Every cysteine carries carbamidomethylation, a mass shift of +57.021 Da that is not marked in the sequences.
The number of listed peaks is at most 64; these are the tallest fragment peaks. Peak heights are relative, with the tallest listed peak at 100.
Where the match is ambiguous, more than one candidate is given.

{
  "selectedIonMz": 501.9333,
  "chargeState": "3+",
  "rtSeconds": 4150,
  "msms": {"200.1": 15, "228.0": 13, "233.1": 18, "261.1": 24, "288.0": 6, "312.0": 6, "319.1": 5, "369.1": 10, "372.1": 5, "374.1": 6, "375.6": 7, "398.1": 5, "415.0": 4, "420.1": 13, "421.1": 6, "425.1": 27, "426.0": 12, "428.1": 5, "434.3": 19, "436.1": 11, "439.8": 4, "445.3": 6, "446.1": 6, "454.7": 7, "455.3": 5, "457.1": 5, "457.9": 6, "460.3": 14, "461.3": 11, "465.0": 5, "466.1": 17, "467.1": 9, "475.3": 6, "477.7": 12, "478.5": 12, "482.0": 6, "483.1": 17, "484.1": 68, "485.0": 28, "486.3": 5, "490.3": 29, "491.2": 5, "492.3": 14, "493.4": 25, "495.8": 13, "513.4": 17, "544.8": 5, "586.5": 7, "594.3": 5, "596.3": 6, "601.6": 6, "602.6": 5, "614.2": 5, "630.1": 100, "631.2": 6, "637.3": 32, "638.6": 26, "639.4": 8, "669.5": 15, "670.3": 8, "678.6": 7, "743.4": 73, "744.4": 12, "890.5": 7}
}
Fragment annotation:
  200.1 a2+
  228.0 b2+
  398.1 b4+
  434.3 b9++
  454.7 y8++
  596.3 b6+
  630.1 y12-H2O++
  637.3 y5+
Interpretation: NIAVVVGTITDDMR - 0.95
Elemental formula: C63H110N18O22S | Calculated monoisotopic mass: 1502.7763 Da | Error: +1.2 ppm | Precursor neutral mass: 1502.778 Da

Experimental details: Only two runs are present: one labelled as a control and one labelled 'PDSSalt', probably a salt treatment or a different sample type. Peptides were produced with trypsin as the protease. Dissociation method: CID. Fragment m/z values are accurate only to about 0.5.